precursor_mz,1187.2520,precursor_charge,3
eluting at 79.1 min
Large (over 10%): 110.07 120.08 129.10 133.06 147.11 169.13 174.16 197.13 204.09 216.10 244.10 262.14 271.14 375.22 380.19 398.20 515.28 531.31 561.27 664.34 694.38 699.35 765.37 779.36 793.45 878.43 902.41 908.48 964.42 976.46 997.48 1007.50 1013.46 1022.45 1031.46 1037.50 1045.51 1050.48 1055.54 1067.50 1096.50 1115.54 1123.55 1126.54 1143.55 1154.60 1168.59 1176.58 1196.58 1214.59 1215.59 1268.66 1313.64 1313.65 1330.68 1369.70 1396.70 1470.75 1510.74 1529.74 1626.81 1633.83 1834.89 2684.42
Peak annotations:
| m/z | ion |
|---|---|
| 147.11 | y(1) |
| 262.14 | y(2) |
| 375.22 | y(3) |
| 531.31 | y(5) |
| 694.38 | y(6) |
| 793.45 | y(7) |
| 908.48 | y(8) |
| 1055.54 | y(9) |
| 1154.60 | y(10) |
| 1268.66 | y(11) |
| 1369.70 | y(12) |
| 1470.75 | y(13) |
| 1633.83 | y(14) |
| 1834.89 | y(16) |
| 1123.55 | y(20)(2+) |
| 1031.46 | b(8) |
| 1215.59 | b(10) |
| 1529.74 | b(13) |
| 765.37 | b(13)(2+) |
| 1626.81 | b(14) |
| 1045.51 | b(18)(2+) |
| 129.10 | y(1)-H2O |
| 1007.50 | y(18)-NH3(2+) |
| 1013.46 | b(8)-H2O |
| 1126.54 | b(9)-H2O |
| 699.35 | b(12)-H2O(2+) |
| 197.13 | int(PV) |
| 216.10 | int(TN) |
| 561.27 | int(PVSNY) |
| 110.07 | Imm-H |
| 120.08 | Imm-F |
Call: EN(deam)LFFNHQLAVTNPVSNYTTNVFDVYGVIDK
Match confidence: 35%
Alternative assignments: ENLFFNHQLAVTN(deam)PVSNYTTNVFDVYGVIDK (35%); ENLFFN(deam)HQLAVTNPVSNYTTNVFDVYGVIDK (15%); ENLFFNHQ(deam)LAVTNPVSNYTTNVFDVYGVIDK (10%)
The fragments leave the site open.
Neutral mass: 3558.734 Da

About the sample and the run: enzyme=trypsin.